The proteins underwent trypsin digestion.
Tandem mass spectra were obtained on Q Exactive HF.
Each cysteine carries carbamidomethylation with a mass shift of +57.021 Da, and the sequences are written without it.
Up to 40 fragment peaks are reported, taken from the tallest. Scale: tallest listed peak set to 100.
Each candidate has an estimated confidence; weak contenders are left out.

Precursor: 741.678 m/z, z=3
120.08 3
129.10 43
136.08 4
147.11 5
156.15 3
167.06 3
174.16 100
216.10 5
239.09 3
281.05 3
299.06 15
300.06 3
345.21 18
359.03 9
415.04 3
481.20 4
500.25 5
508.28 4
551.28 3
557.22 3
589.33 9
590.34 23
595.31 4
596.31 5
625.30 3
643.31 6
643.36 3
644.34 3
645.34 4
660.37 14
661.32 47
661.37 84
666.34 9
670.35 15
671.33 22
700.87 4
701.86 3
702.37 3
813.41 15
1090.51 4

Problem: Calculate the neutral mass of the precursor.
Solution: The calculation (m/z − 1.00728) × 3 returns 2222.012 Da.

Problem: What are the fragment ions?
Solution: 120.08: imm. F | 129.10: y1-18 | 136.08: imm. Y | 147.11: y1 | 216.10: b2 | 345.21: y3 | 500.25: b5 | 508.28: y4 | 595.31: y5 | 596.31: b6-17 | 666.34: y6 | 670.35: b7 | 813.41: y7 | 1090.51: y9

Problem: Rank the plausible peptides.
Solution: NTGNLLGVCGM[Oxidation]NYFASYPTK 0.99

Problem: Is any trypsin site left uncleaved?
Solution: It has none.